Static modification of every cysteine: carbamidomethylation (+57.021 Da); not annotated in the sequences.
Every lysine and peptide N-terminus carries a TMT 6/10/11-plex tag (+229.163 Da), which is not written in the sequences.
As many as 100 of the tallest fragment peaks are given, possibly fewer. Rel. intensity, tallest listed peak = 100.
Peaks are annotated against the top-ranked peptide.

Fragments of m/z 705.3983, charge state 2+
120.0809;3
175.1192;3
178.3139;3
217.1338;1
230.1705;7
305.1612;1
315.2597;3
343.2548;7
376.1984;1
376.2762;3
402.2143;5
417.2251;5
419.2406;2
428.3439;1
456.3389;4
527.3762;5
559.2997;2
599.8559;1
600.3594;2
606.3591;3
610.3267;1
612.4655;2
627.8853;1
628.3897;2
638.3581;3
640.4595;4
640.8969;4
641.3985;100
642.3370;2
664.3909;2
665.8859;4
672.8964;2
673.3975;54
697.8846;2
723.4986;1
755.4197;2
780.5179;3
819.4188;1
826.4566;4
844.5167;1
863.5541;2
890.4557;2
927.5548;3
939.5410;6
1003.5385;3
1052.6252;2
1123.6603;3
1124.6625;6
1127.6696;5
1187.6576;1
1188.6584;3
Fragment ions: 120.0809 F immonium, 175.1192 y1, 230.1705 whole tag, 305.1612 y2-NH3, 315.2597 a1, 343.2548 b1, 402.2143 y3-NH3, 419.2406 y3, 428.3439 a2, 456.3389 b2, 527.3762 b3, 559.2997 y5-CH4SO, 612.4655 a4, 640.4595 b4, 673.3975 precursor-CH4SO++, 723.4986 b5-CH4SO, 780.5179 b6-CH4SO, 819.4188 y7-CH4SO, 844.5167 b6, 890.4557 y8-CH4SO, 927.5548 b7-CH4SO, 1003.5385 y9-CH4SO
Ranked matches:
#1 LLALM(ox)GM(ox)PFR (90%)
Calculated monoisotopic mass: 1408.7774 Da
Error: +3.3 ppm
Cleavages seen: 7 of 9
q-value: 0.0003

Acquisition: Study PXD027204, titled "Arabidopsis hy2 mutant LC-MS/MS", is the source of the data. organism=Arabidopsis thaliana. Recorded for this sample: strain: Col-4; material: seedlings; genotype: wild type; medium: half-strength Murashige and Skoog, 1% sucrose, agar; fraction: 5. The peptides result from digestion with trypsin. The instrument was Orbitrap Fusion Lumos, and the fragmentation method was HCD.